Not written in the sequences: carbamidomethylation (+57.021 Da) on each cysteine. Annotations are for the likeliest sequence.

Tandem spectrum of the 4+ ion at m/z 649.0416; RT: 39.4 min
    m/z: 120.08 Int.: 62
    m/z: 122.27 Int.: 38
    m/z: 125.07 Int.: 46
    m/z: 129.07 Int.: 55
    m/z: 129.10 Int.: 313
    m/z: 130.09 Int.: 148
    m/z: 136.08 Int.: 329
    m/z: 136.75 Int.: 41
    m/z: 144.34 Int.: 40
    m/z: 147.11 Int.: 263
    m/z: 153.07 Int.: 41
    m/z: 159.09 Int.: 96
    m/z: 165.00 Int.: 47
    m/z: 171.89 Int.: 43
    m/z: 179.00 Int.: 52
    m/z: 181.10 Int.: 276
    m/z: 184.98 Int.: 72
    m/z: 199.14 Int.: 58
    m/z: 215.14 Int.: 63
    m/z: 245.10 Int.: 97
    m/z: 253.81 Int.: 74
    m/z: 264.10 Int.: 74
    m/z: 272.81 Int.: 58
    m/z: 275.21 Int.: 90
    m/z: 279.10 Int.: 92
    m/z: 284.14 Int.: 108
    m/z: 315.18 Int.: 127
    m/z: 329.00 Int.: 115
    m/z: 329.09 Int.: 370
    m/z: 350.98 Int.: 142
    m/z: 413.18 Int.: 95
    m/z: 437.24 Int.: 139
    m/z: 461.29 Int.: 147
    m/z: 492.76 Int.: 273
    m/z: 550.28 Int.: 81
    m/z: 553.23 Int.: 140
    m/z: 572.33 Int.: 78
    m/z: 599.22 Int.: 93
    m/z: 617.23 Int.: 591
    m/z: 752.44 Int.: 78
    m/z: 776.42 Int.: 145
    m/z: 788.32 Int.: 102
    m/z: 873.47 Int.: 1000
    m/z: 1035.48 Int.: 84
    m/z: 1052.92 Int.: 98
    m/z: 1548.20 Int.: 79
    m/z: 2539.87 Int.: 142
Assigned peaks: y1-H2O at 129.10; y1-NH3 at 130.09; immonium Y at 136.08; y1 at 147.11; immonium W at 159.09; b2-CH4SO at 181.10; b2 at 245.10; y2 at 275.21; int. YD at 279.10; int. PW at 284.14; int. WK at 315.18; y6++ at 437.24; y3 at 461.29; y7-NH3++ at 492.76; y8-NH3++ at 550.28; b5-CH4SO at 553.23; y4-H2O at 572.33; b5-H2O at 599.22; b5 at 617.23; y5 at 776.42; y6 at 873.47
Putative peptide: M(+15.99)PQEDERPADEYDQPWEWKK 90%
Modified residues: oxidation on M1 | Formula: C114H161N29O39S | Calculated mass: 2592.1227 Da | Intensity explained: 68% | Cleavages seen: 7 of 19 | Protein match: SH2 domain-containing adapter protein D (SHD, Q96IW2) | Position in protein: 170-189 | Taxon: Homo sapiens | Measured neutral mass: 2592.137 Da | Order not fixed by the main ion series: M1-P2, Q3-D5, E6-Q14, W16-E17

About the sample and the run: Sampled organism(s): Homo sapiens. Proteins were digested with trypsin. Precursor fragmentation: HCD.